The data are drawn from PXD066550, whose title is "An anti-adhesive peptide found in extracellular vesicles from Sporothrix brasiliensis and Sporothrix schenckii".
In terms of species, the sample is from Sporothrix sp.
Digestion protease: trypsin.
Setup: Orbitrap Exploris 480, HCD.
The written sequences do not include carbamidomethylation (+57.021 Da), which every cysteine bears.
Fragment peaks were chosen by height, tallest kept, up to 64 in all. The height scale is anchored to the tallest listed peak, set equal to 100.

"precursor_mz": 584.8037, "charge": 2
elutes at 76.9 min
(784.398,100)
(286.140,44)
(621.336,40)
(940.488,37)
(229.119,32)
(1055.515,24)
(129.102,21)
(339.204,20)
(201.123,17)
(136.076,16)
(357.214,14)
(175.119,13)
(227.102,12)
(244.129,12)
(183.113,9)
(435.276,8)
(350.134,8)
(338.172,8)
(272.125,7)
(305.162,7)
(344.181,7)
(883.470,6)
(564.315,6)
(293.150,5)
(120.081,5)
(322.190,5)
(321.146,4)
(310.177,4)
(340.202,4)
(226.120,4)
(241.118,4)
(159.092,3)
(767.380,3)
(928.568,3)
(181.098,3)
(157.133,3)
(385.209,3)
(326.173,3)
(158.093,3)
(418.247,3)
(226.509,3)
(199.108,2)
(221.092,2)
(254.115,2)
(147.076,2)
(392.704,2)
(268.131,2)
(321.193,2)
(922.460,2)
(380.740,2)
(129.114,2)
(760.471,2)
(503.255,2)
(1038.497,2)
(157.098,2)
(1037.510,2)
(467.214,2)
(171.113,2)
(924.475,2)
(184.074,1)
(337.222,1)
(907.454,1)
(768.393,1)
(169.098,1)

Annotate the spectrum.
175.12 = y1 +R, 322.19 = y2 +F, 435.28 = y3 +I, 564.32 = y4 +E, 621.34 = y5 +G, 784.40 = y6 +Y, 392.70 = y6(2+), 883.47 = y7 +V, 940.49 = y8 +G, 1055.52 = y9 +D, 229.12 = b2 +LD, 286.14 = b3 +G, 385.21 = b4 +V, 158.09 = y1-17, 305.16 = y2-17, 418.25 = y3-17, 767.38 = y6-17, 1037.51 = y9-18, 1038.50 = y9-17, 268.13 = b3-18, 201.12 = a2, 357.21 = a4, 129.10 = int GV-28, 157.10 = int GV, 221.09 = int YG, 272.13 = int DGV, 350.13 = int YGE, 120.08 = Imm-F, 129.11 = Imm-R, 136.08 = Imm-Y

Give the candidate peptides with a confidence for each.
LDGVYGEIFR
Match confidence: almost certain, 99%

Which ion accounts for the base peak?
The peak at m/z 784.398 is y6: the last 6 residues (YGEIFR), charge 1+.